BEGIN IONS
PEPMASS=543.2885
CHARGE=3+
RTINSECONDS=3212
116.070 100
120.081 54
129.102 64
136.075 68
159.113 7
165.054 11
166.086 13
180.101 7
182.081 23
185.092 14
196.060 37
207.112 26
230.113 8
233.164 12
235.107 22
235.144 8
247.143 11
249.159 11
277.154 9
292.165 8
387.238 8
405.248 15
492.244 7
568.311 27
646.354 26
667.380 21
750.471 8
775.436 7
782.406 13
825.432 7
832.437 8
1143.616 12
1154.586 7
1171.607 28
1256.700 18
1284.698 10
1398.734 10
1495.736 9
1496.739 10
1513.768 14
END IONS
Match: KYLYVDKNFINNP (very high)
Mods: none
Molecular formula: C77H114N18O21
Calculated monoisotopic mass: 1626.8406 Da
Mass error: +1.9 ppm
Matched intensity: 55%
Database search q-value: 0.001
Taxon: Homo sapiens
Interpreted peaks: 116.07 [y(1)+], 120.08 [immonium F], 136.08 [immonium Y], 230.11 [y(2)+], 249.16 [internal-YL-CO], 277.15 [internal-YL], 292.17 [b(2)+], 387.24 [b(3)-H2O+], 405.25 [b(3)+], 568.31 [b(4)+], 667.38 [b(5)+], 782.41 [b(6)+], 1143.62 [a(9)+], 1154.59 [b(9)-NH3+], 1171.61 [b(9)+], 1256.70 [a(10)+], 1284.70 [b(10)+], 1398.73 [b(11)+]

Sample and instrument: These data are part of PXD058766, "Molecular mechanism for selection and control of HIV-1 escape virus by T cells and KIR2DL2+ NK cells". Organisms in this study: Homo sapiens and Human immunodeficiency virus 1. The sample: strain: CD4.221-C*12:02; material: B lymphoblastoid cells; treatment: HIV-1 NL4-3 infection; genotype: virus wild type; time: 3 days post infection; extract: HLA class I peptides (W6/32 immunoprecipitation); fraction: odd fraction pool. The peptides went into the measurement without being digested by a protease. The experiment used Q Exactive HF as its mass spectrometer.